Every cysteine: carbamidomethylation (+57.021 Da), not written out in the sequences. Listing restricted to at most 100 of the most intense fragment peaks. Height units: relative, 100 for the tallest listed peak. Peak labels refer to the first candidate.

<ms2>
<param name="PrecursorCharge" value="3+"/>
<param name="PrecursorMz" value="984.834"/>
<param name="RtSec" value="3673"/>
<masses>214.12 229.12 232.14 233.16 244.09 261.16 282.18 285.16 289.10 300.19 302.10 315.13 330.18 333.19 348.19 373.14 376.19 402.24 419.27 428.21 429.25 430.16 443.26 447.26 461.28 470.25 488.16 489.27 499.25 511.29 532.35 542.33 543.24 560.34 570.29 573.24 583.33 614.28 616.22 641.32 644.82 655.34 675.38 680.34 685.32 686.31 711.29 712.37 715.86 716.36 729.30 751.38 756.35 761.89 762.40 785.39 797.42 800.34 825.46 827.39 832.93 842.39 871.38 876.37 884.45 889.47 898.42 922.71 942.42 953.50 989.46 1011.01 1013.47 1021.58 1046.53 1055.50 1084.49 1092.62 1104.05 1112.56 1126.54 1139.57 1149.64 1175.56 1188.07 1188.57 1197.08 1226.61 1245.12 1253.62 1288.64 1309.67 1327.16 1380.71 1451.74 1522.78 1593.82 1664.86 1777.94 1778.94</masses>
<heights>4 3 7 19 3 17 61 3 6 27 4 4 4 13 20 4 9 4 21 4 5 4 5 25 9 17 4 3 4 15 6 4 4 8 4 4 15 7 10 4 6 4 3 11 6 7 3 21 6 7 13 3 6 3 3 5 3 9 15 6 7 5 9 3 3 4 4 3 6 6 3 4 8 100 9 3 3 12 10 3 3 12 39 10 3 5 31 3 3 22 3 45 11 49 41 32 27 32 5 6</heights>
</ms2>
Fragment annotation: 232.14: y2 +GR, 333.19: y3 +T, 470.25: y4 +H, 583.33: y5 +L, 712.37: y6 +E, 825.46: y7 +I, 1021.58: y9 +PV, 511.29: y9^2+, 1092.62: y10 +A, 1149.64: y11 +G, 1309.67: y12 +C, 655.34: y12^2+, 1380.71: y13 +A, 1451.74: y14 +A, 1522.78: y15 +A, 761.89: y15^2+, 1593.82: y16 +A, 797.42: y16^2+, 1664.86: y17 +A, 832.93: y17^2+, 1777.94: y18 +I, 889.47: y18^2+, 953.50: y19^2+ +Q, 1011.01: y20^2+ +D, 1046.53: y21^2+ +A, 1104.05: y22^2+ +D, 1139.57: y23^2+ +A, 1197.08: y24^2+ +D, 1253.62: y25^2+ +I, 1327.16: y26^2+ +F, 300.19: b3 +VSL, 447.26: b4 +F, 560.34: b5 +I, 675.38: b6 +D, 1175.56: b11, 1288.64: b12 +I, 1188.07: y24-H2O^2+, 1188.57: y24-NH3^2+, 282.18: b3-H2O, 429.25: b4-H2O, 542.33: b5-H2O, 419.27: a4, 532.35: a5, 214.12: int AAA, 229.12: int ID, 233.16: int LF-CO, 244.09: int DQ, 261.16: int LF, 285.16: int AAAA, 289.10: int ACG, 302.10: int DAD, 315.13: int ADQ, 330.18: int SLF-H2O, 348.19: int SLF, 373.14: int DADA, 376.19: int FID, 428.21: int ADQI, 430.16: int DADQ, 461.28: int SLFI, 489.27: int LFID, 762.40: y15^2+ isotope, 1778.94: y18 isotope
Ranked matches:
1) VSLFIDADADQIAAAAACGAPVIELHTGR, probability 99%
Mods: only the fixed ones; Calculated monoisotopic mass: 2951.4811 Da; From protein: Pyridoxine 5'-phosphate synthase (pdxJ, Q0K8N6); Protein positions: 136-164; Observed mass: 2951.480 Da; Order not fixed by the main ion series: V1-L3, P21-V22, G28-R29

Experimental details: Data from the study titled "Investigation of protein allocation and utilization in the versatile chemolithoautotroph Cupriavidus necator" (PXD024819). Taxonomy: Cupriavidus necator H16. Recorded for this sample: strain: H16 (DSM 428); genome: GCA_000009285.2; material: whole cells; setting: chemostat steady state; medium: minimal medium, ammonium limitation (fructose carbon source); dilution rate: 0.25 per hour. Protease for the digest: trypsin. Fragmentation was carried out by HCD, with Q Exactive HF as the instrument.